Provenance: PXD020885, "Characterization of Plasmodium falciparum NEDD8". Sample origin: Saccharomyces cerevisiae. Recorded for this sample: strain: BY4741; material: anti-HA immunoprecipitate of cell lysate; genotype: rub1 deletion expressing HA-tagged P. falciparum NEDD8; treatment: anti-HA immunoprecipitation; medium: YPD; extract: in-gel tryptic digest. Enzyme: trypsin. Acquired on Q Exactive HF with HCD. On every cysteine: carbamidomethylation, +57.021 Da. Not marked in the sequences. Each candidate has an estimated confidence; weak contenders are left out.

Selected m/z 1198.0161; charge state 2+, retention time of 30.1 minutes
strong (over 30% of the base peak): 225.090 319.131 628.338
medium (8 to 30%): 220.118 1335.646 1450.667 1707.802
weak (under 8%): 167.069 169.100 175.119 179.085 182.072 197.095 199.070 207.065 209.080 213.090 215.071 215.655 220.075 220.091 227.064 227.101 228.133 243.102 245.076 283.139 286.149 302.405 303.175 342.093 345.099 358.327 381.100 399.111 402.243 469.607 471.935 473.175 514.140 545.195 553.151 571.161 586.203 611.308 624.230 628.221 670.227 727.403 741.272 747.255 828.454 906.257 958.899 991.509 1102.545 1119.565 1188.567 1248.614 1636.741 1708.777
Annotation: y1 = 175.119, y2 = 303.175, y3 = 402.243, y5 = 628.338, y6 = 727.403, y7 = 828.454, y8 = 991.509, y9 = 1119.565, y10 = 1248.614, y11 = 1335.646, y12 = 1450.667, y13 = 1636.741, y14 = 1707.802, b2 = 245.076, y2-NH3 = 286.149, y5-NH3 = 611.308, y9-NH3 = 1102.545, b2-H2O = 227.064, b3-H2O = 342.093, b4-H2O = 399.111, b5-H2O = 514.140, b6-H2O = 571.161, b7-H2O = 670.227, b8-H2O = 741.272, GVA internal = 228.133, DGDG internal = 345.099
Hits:
1. EDDGDGVAWDSEQYTVPEVQR: confident, 99%
Theoretical neutral mass: 2394.0248 Da; Protein match: 3-isopropylmalate dehydrogenase (LEU2, P04173); Protein positions: 149-169; Taxon: Saccharomyces cerevisiae